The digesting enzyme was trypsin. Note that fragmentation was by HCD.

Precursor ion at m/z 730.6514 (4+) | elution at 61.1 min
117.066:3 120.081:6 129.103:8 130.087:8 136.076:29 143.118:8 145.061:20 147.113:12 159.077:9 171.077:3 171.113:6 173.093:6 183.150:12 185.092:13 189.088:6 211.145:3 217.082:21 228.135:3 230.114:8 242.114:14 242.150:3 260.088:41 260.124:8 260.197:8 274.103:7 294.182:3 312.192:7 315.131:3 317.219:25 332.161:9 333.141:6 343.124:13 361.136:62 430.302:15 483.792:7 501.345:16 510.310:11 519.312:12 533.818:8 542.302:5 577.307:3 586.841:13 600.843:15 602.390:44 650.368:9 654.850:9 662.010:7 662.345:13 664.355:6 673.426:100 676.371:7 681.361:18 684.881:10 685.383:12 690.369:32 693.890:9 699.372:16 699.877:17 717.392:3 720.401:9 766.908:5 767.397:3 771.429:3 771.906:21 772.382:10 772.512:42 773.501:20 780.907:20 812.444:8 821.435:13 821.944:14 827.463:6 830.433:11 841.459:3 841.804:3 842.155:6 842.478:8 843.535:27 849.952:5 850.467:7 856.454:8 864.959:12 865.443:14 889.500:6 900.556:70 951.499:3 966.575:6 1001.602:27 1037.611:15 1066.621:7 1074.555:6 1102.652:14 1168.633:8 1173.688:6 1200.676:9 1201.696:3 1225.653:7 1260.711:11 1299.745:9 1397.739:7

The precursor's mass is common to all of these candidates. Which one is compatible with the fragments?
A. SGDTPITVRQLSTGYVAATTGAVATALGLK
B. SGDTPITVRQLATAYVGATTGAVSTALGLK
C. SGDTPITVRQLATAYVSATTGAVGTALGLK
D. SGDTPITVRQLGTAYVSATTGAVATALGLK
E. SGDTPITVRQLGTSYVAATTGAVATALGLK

Select D (SGDTPITVRQLGTAYVSATTGAVATALGLK).

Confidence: high
Peak identities:
m/z 117.066: a2
m/z 129.103: y1-H2O
m/z 130.087: y1-NH3
m/z 136.076: immonium Y
m/z 143.118: internal LG-CO
m/z 145.061: b2
m/z 147.113: y1
m/z 159.077: internal GT
m/z 171.113: internal LG
m/z 173.093: internal TA
m/z 183.150: internal PI-CO
m/z 189.088: internal DT-CO
m/z 211.145: internal PI
m/z 217.082: internal DT
m/z 228.135: internal GAV
m/z 230.114: internal GTA
m/z 242.114: internal SAT-H2O
m/z 242.150: internal QL
m/z 260.088: b3
m/z 260.124: internal SAT
m/z 260.197: y2
m/z 274.103: internal GDT
m/z 294.182: internal TPI-H2O
m/z 312.192: internal TPI
m/z 317.219: y3
m/z 333.141: a4
m/z 343.124: b4-H2O
m/z 361.136: b4
m/z 430.302: y4
m/z 501.345: y5
m/z 602.390: y6
m/z 654.850: b13-H2O²⁺
m/z 673.426: y7
m/z 690.369: b14-H2O²⁺
m/z 699.372: b14²⁺
m/z 699.877: b14²⁺ isotope
m/z 771.906: b15-H2O²⁺
m/z 780.907: b15²⁺
m/z 821.435: b16-H2O²⁺
m/z 821.944: b16-H2O²⁺ isotope
m/z 830.433: b16²⁺
m/z 843.535: y9
m/z 864.959: b17-H2O²⁺
m/z 865.443: b17-NH3²⁺
m/z 900.556: y10
m/z 1001.602: y11
m/z 1074.555: b22²⁺
m/z 1102.652: y12
m/z 1168.633: b11
m/z 1173.688: y13
m/z 1225.653: b12
m/z 1260.711: y14
m/z 1397.739: b14